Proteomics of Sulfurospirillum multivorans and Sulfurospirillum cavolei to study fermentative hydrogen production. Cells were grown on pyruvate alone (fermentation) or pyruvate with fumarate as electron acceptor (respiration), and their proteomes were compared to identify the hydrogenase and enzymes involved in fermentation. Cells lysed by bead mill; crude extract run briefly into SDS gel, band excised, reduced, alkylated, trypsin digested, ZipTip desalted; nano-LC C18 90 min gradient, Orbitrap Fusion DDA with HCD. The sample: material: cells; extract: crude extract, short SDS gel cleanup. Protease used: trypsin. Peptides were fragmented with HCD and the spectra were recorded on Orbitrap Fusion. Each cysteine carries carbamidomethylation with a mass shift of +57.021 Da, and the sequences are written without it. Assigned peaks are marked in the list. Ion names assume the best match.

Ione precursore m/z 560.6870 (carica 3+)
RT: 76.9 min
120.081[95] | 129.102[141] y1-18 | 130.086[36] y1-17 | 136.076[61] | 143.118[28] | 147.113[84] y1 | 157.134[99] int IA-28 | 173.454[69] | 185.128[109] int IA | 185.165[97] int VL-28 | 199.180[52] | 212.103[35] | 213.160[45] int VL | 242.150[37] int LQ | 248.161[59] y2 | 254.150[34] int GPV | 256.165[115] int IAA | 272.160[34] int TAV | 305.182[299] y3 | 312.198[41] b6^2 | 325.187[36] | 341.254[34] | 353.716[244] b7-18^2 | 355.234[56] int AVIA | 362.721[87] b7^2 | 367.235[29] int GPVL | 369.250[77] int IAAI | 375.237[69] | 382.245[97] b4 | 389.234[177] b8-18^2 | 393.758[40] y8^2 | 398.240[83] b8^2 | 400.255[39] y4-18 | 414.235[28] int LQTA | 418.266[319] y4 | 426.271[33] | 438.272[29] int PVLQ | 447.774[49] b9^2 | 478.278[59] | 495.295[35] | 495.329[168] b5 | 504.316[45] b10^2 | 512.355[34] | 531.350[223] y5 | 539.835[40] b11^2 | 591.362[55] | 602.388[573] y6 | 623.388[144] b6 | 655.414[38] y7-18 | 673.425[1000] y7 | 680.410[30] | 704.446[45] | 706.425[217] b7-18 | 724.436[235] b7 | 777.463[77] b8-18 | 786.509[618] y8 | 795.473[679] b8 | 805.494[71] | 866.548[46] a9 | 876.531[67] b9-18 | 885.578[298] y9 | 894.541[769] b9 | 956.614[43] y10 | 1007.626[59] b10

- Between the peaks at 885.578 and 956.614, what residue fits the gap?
  With a residue mass of 71.037, alanine (A) matches the gap of 71.036.

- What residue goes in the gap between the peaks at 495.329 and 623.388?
  The difference is 128.059, which corresponds to glutamine (Q), residue mass 128.059.

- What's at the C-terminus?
  It is lysine (K).

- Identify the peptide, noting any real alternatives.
  KGPVLQTAVIAAILGTK
Probability: 99%

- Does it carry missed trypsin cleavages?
  The peptide has 1, after K1.

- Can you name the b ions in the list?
  b4, b5, b6, b7, b8, b9, b10 and b11.

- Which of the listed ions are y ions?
  y1, y2, y3, y4, y5, y6, y7, y8, y9 and y10.

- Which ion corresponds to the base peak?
  It is y7 at m/z 673.425: the last 7 residues (AAILGTK), charge 1+.